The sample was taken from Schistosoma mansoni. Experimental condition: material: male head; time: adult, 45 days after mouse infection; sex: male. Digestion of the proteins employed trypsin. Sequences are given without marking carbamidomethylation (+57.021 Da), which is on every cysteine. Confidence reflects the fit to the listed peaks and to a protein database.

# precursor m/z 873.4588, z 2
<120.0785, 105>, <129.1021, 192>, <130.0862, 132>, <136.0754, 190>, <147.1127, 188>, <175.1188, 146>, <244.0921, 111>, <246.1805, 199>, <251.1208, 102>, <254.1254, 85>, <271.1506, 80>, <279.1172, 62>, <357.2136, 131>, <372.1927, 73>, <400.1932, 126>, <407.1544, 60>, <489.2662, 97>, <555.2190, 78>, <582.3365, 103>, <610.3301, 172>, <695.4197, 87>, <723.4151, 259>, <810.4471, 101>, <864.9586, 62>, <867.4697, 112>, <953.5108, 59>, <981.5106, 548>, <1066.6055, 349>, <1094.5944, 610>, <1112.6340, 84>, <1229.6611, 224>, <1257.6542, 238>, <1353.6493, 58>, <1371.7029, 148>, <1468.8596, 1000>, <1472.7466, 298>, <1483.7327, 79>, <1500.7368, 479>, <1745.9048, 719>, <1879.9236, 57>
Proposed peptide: NREPILSGNLYNEVK [confident, 99%]
PTMs: none
Chemical formula: C76H124N22O25
Calculated monoisotopic mass: 1744.9108 Da
Mass error: -4.4 ppm
Share of listed intensity explained: 76%
Cleavages seen: 12 of 14
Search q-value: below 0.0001
Protein's organism: Schistosoma mansoni
Annotation: y1-H2O at 129.1021, y1-NH3 at 130.0862, imm Y at 136.0754, y1 at 147.1127, internal NE at 244.0921, y2 at 246.1805, b2-NH3 at 254.1254, b2 at 271.1506, y3-H2O at 357.2136, b3 at 400.1932, internal YNE at 407.1544, y4 at 489.2662, a5 at 582.3365, b5 at 610.3301, a6 at 695.4197, b6 at 723.4151, b7 at 810.4471, b8 at 867.4697, a9 at 953.5108, b9 at 981.5106, a10 at 1066.6055, b10 at 1094.5944, a11 at 1229.6611, b11 at 1257.6542, b12 at 1371.7029, a13 at 1472.7466, b13 at 1500.7368, prec at 1745.9048